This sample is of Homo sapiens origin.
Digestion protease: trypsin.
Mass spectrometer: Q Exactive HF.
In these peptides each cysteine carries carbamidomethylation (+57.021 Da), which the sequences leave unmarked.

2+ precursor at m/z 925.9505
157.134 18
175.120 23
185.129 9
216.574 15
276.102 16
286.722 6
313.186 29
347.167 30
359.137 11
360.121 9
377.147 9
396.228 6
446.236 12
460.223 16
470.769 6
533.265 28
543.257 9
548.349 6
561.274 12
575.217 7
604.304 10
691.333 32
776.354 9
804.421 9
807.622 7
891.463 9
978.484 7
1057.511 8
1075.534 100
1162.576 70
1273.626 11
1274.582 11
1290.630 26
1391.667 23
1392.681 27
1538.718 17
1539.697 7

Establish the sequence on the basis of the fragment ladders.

Converting the precursor at m/z 925.9505 (2+) to neutral mass gives 1849.886 Da.

From a start of water plus a proton (19.018), the y ions read from the C-terminal end:
y1 175.120: +156.102 = R
y3 347.167: +172.047 = a gap that could be D + G
y4 446.236: +99.069 = V
y5 533.265: +87.029 = S
y6 604.304: +71.039 = A
y7 691.333: +87.029 = S
y8 804.421: +113.088 = L/I
y9 891.463: +87.042 = S
y10 978.484: +87.021 = S
y11 1075.534: +97.050 = P
y12 1162.576: +87.042 = S
y13 1290.630: +128.054 = Q
y14 1391.667: +101.037 = T
y15 1538.718: +147.051 = M(+15.99)
Taking the last y ion from MH+ leaves 312.18 = a gap (residues unknown)

Here is the b series, read from the N-terminus and starting from a proton (1.007):
b2 185.129: +184.122 = a gap that could be A + L/I
b3 313.186: +128.057 = Q
b4 460.223: +147.037 = M(+15.99)
b5 561.274: +101.051 = T
b7 776.354: +215.080 = a gap that could be N + T, or Q + S

Combined: [gap 184.122]QM[Oxidation]TQSPSSLSASV[gap 172.047]R. These steps give only the mass of each gap. Leu and Ile weigh the same, so both are written L.

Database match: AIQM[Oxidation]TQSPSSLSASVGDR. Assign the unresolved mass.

Gap 184.122 -> AI (184.121)
Gap 172.047 -> GD (172.048)
The whole peptide comes to 1849.884 Da, against 1849.886 measured.

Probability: 99%
Identified fragments:
| m/z | ion |
|---|---|
| 1075.534 | y11+ |
| 1162.576 | y12+ |
| 691.333 | y7+ |
| 347.167 | y3+ |
| 313.186 | b3+ |
| 533.265 | y5+ |
| 1392.681 | y14+ M+1 |
| 1290.630 | y13+ |
| 175.120 | y1+ |
| 1391.667 | y14+ |
| 157.134 | a2+ |
| 1538.718 | y15+ |
| 276.102 | int QM[Oxidation] |
| 460.223 | b4+ |
| 446.236 | y4+ |
| 561.274 | b5+ |
| 359.137 | int QM[Oxidation]T-H2O |
| 1273.626 | y13-NH3+ |
| 604.304 | y6+ |
| 377.147 | int QM[Oxidation]T |
| 185.129 | b2+ |
| 804.421 | y8+ |
| 891.463 | y9+ |
| 776.354 | b7+ |
| 543.257 | b5-H2O+ |
| 1057.511 | y11-H2O+ |
| 978.484 | y10+ |